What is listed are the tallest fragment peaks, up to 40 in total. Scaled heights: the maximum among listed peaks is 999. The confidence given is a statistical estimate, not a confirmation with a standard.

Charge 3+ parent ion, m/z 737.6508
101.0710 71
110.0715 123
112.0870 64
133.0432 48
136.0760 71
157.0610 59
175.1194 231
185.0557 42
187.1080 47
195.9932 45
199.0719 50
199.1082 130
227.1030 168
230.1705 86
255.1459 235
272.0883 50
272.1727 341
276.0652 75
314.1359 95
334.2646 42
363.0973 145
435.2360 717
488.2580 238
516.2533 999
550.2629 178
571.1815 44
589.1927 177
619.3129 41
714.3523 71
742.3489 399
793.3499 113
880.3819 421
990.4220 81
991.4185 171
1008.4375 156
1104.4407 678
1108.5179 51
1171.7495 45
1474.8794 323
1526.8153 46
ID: RGSSQPESC(+57.02)DVQSNEDYPR
Confidence: 99%
Lower-ranked matches: none in contention
Molecular formula: C87H135N29O37S; Precursor mass error: +0.5 ppm; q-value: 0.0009; Protein: F-box only protein 38 (FBXO38, Q6PIJ6); Species: Homo sapiens; Precursor neutral mass: 2209.931 Da
Peaks accounted for: immonium Q 101.0710; immonium R-NH3 112.0870; immonium C(cam) 133.0432; immonium Y 136.0760; y_1+ 175.1194; int(PE-CO) 199.1082; int(PE) 227.1030; y_2-NH3+ 255.1459; y_2+ 272.1727; int(C(+57.02)D) 276.0652; int(PES) 314.1359; int(SC(+57.02)D) 363.0973; y_3+ 435.2360; a_5+ 488.2580; b_5+ 516.2533; y_4+ 550.2629; int(PESC(+57.02)D) 589.1927; a_7+ 714.3523; b_7+ 742.3489; y_6+ 793.3499; y_7+ 880.3819; y_8-H2O+ 990.4220; y_8-NH3+ 991.4185; y_8+ 1008.4375; b_10+ 1104.4407

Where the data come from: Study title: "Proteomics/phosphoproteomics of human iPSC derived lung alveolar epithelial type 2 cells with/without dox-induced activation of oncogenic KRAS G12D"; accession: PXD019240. Source species: Homo sapiens. Sample details: strain: iPSC line with NKX2-1 GFP and SFTPC tdTomato reporters; material: iPSC-derived alveolar epithelial type 2 cells; genotype: doxycycline-inducible KRAS G12D in AAVS1; extract: whole proteome; tmt mix: doxycycline vs vehicle. Protein cleavage by trypsin. MS instrument: Q Exactive HF-X. Fragments with a clear isotope pattern were recalculated as singly charged ions.